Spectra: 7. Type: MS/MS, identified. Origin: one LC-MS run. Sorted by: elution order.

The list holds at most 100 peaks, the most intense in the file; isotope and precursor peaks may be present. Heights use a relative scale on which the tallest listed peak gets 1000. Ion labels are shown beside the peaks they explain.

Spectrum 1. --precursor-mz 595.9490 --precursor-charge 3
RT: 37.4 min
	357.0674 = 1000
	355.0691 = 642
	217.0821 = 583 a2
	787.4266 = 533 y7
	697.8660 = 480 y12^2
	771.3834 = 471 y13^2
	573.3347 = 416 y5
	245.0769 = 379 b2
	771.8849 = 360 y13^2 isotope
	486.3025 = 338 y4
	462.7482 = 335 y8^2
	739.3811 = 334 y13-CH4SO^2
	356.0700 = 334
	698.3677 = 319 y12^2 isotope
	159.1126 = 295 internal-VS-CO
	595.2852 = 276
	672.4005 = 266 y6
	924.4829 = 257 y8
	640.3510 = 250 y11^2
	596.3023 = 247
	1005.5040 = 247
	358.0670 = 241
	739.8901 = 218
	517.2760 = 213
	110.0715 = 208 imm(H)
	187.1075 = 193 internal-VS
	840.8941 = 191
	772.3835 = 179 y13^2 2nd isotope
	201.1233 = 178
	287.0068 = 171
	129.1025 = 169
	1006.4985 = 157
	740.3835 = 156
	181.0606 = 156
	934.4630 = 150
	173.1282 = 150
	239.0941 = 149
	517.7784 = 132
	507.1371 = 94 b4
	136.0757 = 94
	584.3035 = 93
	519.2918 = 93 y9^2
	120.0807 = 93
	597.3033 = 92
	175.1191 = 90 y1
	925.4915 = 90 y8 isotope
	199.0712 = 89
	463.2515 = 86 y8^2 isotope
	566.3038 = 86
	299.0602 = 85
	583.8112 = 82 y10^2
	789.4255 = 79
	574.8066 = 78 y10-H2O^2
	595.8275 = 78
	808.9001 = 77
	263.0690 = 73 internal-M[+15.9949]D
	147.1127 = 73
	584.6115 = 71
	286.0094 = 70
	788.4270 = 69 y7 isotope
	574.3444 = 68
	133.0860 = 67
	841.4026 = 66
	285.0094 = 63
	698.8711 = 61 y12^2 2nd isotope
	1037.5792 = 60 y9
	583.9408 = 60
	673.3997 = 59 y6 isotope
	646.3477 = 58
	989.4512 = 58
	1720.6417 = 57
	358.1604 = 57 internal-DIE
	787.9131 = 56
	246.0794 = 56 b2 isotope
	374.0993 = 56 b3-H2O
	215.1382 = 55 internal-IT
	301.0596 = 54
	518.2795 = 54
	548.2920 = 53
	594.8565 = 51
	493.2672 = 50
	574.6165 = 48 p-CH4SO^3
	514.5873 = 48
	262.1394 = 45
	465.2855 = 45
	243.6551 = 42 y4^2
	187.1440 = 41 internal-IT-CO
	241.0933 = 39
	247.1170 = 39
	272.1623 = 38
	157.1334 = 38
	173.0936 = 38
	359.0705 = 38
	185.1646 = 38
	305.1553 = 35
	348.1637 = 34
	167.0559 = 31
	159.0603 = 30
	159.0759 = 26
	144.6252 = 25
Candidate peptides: {"DEM[+15.9949]DIELHDVSPITR": "99%"}
Elemental formula: C74H120N20O29S
Precursor mass error: +0.1 ppm
Measured neutral mass: 1784.825 Da

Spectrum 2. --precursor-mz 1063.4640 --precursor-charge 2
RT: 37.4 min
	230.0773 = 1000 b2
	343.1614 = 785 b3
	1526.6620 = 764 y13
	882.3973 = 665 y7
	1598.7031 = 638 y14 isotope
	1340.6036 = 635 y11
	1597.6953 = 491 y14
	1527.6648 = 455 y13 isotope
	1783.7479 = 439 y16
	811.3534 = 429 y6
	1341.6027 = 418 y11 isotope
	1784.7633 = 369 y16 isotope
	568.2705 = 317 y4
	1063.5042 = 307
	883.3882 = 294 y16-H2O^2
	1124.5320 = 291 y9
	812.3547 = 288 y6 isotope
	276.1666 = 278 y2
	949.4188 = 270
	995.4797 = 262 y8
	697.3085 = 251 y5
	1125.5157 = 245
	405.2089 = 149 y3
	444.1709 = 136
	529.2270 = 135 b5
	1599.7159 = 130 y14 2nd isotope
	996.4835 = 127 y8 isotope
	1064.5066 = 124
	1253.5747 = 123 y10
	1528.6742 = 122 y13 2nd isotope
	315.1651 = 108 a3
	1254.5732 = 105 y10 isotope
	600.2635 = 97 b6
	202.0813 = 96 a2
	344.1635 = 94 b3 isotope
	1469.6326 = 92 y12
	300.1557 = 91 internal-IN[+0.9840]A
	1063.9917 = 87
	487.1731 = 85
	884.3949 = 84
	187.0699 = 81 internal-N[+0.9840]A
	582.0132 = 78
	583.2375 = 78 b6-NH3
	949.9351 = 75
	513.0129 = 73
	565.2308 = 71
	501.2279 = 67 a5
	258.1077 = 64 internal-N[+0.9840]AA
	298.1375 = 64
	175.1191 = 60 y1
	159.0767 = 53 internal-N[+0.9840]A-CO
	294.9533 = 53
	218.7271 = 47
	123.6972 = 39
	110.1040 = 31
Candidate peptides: {"NDIN[+0.9840]AAGESEELANEYETR": "99%"}
Elemental formula: C86H132N24O39
Precursor mass error: +2.4 ppm
Measured neutral mass: 2124.913 Da

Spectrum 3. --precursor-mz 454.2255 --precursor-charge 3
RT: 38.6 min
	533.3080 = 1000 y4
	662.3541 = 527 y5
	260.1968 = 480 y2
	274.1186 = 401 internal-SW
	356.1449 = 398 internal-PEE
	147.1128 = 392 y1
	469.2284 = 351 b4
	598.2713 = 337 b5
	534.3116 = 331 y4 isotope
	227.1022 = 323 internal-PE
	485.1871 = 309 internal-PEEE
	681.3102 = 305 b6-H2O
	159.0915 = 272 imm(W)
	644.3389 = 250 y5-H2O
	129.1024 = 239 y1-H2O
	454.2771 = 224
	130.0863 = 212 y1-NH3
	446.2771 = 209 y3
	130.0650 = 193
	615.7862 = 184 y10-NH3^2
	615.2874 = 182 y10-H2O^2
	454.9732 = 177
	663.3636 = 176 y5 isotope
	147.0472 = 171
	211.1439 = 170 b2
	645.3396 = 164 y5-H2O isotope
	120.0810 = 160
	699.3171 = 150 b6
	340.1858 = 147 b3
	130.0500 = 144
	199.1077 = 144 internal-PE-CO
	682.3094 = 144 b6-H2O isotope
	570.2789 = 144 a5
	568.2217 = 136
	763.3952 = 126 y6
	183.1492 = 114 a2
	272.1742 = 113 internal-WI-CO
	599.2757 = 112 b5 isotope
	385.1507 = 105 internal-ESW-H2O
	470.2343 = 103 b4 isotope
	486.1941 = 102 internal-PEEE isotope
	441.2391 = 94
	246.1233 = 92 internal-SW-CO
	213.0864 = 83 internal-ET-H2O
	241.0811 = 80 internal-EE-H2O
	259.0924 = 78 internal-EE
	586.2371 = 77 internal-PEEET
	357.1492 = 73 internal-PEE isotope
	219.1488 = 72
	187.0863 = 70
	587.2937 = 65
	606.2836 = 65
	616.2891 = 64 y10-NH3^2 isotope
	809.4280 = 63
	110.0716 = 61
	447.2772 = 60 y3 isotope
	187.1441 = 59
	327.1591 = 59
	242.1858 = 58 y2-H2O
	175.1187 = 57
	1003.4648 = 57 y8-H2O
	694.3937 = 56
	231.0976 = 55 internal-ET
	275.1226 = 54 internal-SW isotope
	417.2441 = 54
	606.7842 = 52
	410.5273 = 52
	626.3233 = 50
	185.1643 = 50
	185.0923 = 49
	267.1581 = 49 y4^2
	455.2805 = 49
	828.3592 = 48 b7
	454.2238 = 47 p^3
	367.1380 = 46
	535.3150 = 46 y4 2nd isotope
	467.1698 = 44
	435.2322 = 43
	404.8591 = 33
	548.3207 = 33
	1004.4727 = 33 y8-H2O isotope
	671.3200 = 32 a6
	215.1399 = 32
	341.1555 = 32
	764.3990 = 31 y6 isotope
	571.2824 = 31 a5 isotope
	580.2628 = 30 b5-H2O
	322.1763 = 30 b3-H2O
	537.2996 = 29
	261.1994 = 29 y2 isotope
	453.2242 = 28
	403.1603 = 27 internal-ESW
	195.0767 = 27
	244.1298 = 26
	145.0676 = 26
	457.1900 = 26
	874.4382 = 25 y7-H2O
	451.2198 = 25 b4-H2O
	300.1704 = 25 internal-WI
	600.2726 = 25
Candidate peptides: {"LPEEETESWIK": "95%"}
Elemental formula: C61H93N13O22
Precursor mass error: -0.8 ppm
Measured neutral mass: 1359.655 Da

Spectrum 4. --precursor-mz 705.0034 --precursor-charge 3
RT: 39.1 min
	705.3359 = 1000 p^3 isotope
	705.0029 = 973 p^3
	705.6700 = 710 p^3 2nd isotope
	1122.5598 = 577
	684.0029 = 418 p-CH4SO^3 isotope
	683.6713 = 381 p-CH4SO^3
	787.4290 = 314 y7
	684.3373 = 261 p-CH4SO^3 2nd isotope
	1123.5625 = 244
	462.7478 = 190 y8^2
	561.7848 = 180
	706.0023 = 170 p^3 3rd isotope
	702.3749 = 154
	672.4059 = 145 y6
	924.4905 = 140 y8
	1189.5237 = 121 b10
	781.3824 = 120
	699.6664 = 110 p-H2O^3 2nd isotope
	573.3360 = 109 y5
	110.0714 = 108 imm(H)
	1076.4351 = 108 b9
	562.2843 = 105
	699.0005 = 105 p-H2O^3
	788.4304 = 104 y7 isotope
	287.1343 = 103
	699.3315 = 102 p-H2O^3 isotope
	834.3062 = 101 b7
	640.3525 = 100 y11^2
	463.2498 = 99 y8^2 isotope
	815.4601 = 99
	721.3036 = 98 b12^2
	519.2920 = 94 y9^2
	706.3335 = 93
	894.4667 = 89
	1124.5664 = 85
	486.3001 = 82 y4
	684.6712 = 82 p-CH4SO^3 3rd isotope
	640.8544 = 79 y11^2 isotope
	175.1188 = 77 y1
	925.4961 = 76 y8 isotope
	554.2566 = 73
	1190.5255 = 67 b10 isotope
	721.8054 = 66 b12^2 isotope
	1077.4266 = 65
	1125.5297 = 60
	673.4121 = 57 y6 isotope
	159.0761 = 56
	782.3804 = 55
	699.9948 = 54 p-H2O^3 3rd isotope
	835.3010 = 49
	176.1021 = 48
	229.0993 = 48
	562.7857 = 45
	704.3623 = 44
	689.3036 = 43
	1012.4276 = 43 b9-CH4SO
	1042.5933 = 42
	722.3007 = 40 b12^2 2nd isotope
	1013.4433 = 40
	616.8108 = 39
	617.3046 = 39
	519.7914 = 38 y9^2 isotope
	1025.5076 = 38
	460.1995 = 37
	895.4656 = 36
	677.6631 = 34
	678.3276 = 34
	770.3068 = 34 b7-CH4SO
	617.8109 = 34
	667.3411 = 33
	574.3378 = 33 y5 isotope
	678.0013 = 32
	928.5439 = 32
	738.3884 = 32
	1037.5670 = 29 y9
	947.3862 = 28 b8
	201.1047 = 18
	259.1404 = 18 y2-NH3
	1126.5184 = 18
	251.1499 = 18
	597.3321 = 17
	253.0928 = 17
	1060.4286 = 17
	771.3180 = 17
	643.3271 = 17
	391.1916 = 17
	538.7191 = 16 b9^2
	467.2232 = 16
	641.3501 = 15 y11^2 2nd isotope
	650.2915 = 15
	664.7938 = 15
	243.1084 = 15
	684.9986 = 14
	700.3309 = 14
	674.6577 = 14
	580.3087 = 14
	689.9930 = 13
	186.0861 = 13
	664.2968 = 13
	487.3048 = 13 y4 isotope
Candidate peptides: {"NGRDEM[+15.9949]DIELHDVSPITR": "99%"}
Elemental formula: C86H141N27O33S
Precursor mass error: -1.0 ppm
Measured neutral mass: 2111.988 Da

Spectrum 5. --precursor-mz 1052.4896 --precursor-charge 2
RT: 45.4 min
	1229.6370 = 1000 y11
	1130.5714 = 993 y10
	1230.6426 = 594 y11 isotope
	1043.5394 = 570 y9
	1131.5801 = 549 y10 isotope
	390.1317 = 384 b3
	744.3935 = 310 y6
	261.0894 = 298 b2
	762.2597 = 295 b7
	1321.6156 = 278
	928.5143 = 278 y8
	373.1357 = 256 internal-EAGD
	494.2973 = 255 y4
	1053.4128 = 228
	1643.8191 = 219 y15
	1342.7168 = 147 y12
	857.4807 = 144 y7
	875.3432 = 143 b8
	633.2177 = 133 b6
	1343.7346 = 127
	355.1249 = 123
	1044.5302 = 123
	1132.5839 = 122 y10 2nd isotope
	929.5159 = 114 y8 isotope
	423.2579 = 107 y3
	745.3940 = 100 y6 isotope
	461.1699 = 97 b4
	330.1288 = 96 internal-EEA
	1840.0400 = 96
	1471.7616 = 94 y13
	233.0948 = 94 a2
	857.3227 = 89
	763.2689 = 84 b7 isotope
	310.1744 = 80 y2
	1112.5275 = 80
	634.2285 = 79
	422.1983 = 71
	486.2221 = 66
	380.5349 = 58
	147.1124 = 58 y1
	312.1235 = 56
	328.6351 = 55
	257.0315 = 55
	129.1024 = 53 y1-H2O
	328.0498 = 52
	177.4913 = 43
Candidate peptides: {"MEEAGDEIVSN[+0.9840]AISYALYK": "99%"}
Elemental formula: C92H142N20O34S
Precursor mass error: -3.4 ppm
Measured neutral mass: 2102.965 Da

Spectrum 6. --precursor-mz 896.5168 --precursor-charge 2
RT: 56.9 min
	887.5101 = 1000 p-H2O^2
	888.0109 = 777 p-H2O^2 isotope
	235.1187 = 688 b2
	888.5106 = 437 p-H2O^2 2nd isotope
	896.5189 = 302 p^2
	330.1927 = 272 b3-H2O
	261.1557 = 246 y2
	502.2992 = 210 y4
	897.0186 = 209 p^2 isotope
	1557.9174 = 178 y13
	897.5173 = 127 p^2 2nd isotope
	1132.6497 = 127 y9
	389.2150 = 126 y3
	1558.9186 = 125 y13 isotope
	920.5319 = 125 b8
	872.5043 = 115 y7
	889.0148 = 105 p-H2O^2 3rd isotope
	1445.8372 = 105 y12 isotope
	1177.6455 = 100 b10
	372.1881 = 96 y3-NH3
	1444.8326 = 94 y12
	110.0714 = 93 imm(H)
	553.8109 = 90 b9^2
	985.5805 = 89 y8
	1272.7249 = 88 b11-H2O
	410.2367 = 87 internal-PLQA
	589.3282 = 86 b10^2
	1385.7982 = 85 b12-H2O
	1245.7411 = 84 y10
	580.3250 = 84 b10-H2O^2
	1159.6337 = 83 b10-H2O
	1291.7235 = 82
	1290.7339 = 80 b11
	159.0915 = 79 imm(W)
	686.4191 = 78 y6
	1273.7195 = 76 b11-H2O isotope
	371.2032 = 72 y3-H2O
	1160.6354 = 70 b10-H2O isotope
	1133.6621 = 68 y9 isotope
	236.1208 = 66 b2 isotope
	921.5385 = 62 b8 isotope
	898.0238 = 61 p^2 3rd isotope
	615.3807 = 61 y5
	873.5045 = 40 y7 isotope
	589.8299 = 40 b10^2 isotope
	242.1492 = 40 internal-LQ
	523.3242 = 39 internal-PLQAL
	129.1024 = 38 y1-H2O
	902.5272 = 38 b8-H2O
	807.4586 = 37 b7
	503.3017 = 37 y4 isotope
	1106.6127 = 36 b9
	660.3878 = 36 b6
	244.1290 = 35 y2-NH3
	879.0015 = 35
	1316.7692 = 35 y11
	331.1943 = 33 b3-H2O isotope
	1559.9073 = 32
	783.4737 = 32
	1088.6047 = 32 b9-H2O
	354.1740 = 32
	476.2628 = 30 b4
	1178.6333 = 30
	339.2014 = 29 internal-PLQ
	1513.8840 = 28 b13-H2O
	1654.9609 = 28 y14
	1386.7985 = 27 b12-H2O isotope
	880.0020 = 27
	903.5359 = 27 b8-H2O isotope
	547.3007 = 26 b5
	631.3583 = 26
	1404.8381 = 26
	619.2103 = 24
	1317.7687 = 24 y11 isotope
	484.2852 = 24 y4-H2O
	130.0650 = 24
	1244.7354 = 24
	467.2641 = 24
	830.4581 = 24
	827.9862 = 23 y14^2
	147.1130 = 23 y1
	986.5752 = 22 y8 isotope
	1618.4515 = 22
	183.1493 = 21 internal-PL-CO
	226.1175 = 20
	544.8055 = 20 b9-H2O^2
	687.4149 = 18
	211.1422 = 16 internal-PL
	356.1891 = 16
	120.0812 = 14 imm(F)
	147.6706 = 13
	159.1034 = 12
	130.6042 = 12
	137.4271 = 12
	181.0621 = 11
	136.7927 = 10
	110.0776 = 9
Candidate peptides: {"HPLQALFIWAILQNK": "99%"}
Elemental formula: C87H134N22O19
Precursor mass error: -0.3 ppm
Measured neutral mass: 1791.019 Da

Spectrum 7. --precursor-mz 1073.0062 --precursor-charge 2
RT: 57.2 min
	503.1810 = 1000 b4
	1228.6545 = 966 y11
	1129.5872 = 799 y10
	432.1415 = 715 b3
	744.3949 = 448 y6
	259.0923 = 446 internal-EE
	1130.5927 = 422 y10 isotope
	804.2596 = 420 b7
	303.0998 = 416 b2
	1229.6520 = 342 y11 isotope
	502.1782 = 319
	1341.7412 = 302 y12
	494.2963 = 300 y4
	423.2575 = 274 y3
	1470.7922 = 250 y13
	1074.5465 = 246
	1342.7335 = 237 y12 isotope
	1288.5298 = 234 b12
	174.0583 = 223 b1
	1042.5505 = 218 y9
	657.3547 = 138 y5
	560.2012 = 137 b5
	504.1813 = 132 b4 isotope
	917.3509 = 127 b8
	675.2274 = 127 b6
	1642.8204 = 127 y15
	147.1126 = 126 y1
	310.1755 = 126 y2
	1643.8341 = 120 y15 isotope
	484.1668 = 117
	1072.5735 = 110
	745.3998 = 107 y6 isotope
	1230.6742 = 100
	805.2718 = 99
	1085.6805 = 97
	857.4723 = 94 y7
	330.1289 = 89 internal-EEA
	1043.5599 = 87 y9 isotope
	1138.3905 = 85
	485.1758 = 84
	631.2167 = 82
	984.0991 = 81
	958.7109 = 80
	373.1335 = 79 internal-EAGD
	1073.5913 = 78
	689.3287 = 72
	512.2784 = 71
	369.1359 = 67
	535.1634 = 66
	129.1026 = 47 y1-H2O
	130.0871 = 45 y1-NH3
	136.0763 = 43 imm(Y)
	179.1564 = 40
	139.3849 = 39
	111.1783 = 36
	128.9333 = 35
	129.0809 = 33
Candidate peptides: {"[+42.0106]-MEEAGDEIVSNAISYALYK": "99%"}
Elemental formula: C94H145N21O34S
Precursor mass error: -0.2 ppm
Measured neutral mass: 2143.998 Da

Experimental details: Sample organism: Homo sapiens. Digestion was done with trypsin. Peptide fragmentation: HCD.